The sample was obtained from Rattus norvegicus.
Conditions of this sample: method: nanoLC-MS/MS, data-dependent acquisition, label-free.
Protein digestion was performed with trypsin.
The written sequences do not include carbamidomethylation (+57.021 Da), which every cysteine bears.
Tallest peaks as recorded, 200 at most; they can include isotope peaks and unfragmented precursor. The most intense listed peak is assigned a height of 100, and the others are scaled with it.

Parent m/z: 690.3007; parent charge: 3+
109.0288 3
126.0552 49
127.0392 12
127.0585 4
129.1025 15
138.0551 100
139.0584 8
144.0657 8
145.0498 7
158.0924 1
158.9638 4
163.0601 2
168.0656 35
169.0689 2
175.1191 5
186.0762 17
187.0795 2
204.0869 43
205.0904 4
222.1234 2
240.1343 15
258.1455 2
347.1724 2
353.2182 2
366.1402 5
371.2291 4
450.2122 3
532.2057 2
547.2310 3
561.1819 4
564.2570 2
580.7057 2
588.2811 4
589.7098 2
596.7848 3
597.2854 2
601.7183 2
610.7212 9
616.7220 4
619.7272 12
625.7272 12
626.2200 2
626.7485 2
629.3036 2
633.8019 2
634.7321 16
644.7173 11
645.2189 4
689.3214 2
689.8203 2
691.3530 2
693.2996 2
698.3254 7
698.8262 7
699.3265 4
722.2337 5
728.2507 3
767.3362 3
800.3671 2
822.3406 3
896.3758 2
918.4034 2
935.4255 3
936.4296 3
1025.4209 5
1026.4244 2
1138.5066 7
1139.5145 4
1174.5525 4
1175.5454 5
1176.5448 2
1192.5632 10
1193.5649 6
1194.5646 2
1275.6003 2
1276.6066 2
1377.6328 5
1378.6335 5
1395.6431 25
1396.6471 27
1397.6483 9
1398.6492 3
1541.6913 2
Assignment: EKIEEN(HexNAc2Hex2Fuc1)GSMR
Assignment confidence: 0.90
Modified residues: an N-glycan of composition HexNAc2Hex2Fuc1 on N6
Formula: C81H137N17O43S
Calculated mass: 2067.8777 Da
Matched intensity: 60%
Cleavages seen: 6 of 9
Neutral mass: 2067.880 Da
Assigned peaks: 138.06 HexNAc fragment, 139.06 HexNAc fragment isotope, 144.07 HexNAc fragment, 168.07 HexNAc-2H2O, 169.07 HexNAc-2H2O isotope, 175.12 y1, 186.08 HexNAc-H2O, 187.08 HexNAc-H2O isotope, 204.09 HexNAc, 205.09 HexNAc isotope, 240.13 b2-H2O, 258.15 b2, 353.22 b3-H2O, 366.14 HexHexNAc, 371.23 b3, 450.21 y4, 547.23 y5-NH3, 564.26 y5, 596.78 Y0++, 597.29 Y0++ isotope, 693.30 y6, 698.33 Y1++, 698.83 Y1++ isotope, 699.33 Y1++ 2nd isotope, 822.34 y7, 918.40 y8-NH3, 935.43 y8, 936.43 y8 isotope, 1192.56 Y0, 1193.56 Y0 isotope, 1194.56 Y0 2nd isotope, 1395.64 Y1, 1396.65 Y1 isotope, 1397.65 Y1 2nd isotope, 1398.65 Y1 3rd isotope, 1541.69 Y1+Fuc